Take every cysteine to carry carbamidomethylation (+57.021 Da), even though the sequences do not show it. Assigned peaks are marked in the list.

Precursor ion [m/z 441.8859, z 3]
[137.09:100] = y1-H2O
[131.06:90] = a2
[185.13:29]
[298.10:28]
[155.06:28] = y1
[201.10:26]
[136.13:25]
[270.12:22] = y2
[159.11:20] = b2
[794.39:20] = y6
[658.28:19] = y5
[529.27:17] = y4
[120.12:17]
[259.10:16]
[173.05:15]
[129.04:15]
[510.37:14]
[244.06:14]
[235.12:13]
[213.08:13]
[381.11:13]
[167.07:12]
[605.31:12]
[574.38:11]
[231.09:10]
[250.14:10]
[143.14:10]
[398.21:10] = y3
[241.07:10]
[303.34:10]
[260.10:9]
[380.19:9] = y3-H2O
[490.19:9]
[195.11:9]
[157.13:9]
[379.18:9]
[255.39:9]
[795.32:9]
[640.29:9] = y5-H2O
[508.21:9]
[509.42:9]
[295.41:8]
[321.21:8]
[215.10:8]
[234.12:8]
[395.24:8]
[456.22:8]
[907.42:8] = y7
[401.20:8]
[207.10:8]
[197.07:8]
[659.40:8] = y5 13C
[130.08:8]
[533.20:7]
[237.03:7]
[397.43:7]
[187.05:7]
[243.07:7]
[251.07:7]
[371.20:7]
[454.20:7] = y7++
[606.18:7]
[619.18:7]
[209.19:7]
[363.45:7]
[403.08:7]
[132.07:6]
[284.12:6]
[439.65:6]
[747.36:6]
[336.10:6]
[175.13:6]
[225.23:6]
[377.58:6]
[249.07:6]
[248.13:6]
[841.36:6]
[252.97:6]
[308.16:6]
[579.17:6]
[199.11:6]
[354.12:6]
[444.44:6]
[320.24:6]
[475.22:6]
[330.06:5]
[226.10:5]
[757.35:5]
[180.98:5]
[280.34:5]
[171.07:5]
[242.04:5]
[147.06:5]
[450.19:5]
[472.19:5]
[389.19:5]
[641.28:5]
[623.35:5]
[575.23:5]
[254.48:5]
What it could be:
1. SAEELK[Label:13C(6)15N(2)]EMQDK[Label:13C(6)15N(2)] | near certain, 99%
Modified residues: a heavy SILAC label on K6 and a heavy SILAC label on K11
Molecular formula: C41[13C]12H90N10[15N]4O22S
Share of listed intensity explained: 32%
Backbone bonds with an ion: 8 of 10
Source protein: Structural maintenance of chromosomes protein 2 (SMC2, O95347)
Protein's organism: Homo sapiens
Observed mass: 1322.636 Da

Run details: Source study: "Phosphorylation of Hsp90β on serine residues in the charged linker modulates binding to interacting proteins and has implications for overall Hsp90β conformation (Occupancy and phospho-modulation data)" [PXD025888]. Source species: Homo sapiens. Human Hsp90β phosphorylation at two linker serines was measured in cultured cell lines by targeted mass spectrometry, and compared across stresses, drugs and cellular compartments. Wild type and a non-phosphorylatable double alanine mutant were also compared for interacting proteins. The data come from Orbitrap Fusion. Low-resolution MS/MS; allow 0.5 m/z on fragment masses.